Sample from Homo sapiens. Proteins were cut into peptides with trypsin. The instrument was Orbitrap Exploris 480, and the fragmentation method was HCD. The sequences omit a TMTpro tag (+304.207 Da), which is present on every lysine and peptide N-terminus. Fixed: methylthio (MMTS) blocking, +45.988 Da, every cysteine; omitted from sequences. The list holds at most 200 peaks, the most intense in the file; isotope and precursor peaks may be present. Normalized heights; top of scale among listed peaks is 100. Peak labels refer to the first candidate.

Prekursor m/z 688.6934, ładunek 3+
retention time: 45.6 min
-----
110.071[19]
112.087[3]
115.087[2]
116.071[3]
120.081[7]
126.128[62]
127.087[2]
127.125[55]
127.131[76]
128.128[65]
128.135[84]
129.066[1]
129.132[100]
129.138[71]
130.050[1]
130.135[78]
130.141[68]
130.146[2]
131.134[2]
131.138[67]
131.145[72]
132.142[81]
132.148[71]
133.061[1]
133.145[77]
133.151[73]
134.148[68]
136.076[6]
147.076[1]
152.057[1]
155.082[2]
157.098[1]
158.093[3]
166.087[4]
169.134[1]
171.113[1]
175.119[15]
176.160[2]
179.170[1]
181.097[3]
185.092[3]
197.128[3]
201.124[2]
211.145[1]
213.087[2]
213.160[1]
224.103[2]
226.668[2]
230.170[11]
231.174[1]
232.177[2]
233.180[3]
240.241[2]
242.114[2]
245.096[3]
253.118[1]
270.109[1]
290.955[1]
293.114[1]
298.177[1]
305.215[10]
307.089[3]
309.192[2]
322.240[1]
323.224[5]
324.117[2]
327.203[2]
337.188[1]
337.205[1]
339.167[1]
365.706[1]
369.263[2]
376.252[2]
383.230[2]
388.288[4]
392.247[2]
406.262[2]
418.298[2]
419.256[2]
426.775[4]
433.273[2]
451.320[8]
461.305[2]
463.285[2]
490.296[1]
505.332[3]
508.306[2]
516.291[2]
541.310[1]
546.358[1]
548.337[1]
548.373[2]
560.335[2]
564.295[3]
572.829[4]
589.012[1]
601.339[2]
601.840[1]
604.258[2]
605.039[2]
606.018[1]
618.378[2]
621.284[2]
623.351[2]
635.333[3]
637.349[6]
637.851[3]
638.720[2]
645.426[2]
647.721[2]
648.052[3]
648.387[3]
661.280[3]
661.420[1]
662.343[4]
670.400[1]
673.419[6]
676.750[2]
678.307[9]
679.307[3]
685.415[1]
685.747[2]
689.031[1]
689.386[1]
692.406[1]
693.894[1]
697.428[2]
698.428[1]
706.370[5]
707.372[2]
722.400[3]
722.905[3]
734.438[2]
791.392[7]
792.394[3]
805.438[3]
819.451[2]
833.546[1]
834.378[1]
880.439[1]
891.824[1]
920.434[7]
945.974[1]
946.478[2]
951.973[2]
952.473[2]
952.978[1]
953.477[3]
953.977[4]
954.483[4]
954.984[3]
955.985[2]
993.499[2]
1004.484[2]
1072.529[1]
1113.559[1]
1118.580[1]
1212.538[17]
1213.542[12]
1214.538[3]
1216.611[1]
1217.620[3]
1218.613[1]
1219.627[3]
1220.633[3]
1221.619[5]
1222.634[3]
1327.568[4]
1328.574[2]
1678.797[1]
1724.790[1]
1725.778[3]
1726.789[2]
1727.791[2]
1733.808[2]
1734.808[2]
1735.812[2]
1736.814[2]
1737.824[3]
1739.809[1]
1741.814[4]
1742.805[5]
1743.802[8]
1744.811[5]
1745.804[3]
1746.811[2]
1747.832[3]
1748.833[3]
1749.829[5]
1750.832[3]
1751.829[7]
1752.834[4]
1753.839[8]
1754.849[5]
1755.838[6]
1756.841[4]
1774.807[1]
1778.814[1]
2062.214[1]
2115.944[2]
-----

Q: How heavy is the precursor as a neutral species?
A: It is 2063.058 Da, since (m/z − 1.00728) × 3 gives that value.

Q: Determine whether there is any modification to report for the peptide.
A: No.

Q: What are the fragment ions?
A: 175.12 (y1 +R) | 324.12 (y2 +C) | 621.28 (y5 +PSI) | 678.31 (y6 +G) | 791.39 (y7 +I) | 920.43 (y8 +E) | 1212.54 (y10 +YE) | 1327.57 (y11 +D) | 369.26 (b1²⁺ +K) | 426.78 (b2²⁺ +D) | 508.31 (b3²⁺ +Y) | 572.83 (b4²⁺ +E) | 637.35 (b5²⁺ +E) | 693.89 (b6²⁺ +I) | 722.40 (b7²⁺ +G) | 158.09 (y1-NH3) | 307.09 (y2-NH3) | 604.26 (y5-NH3) | 661.28 (y6-NH3) | 805.44 (b9-H2O²⁺) | 224.10 (int(GPS-H2O)) | 242.11 (int(GPS)) | 298.18 (int(PSI)) | 112.09 (imm. R-NH3) | 136.08 (imm. Y) | 305.22 (intact tag) | 126.13 (reporter) | 127.13 (reporter) | 127.13 (reporter) | 128.13 (reporter) | 128.14 (reporter) | 129.13 (reporter) | 129.14 (reporter) | 130.14 (reporter) | 130.14 (reporter) | 130.15 (reporter) | 131.13 (reporter) | 131.14 (reporter) | 131.15 (reporter) | 132.14 (reporter) | 132.15 (reporter) | 133.15 (reporter) | 133.15 (reporter) | 134.15 (reporter) | 637.85 (b5²⁺+i) | 679.31 (y6+i) | 722.91 (b7²⁺+i) | 792.39 (y7+i) | 1213.54 (y10+i) | 1214.54 (y10+2i) | 1328.57 (y11+i)

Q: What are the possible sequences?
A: KDYEEIGPSICR
Match confidence: 99%
Alternative assignments: n/a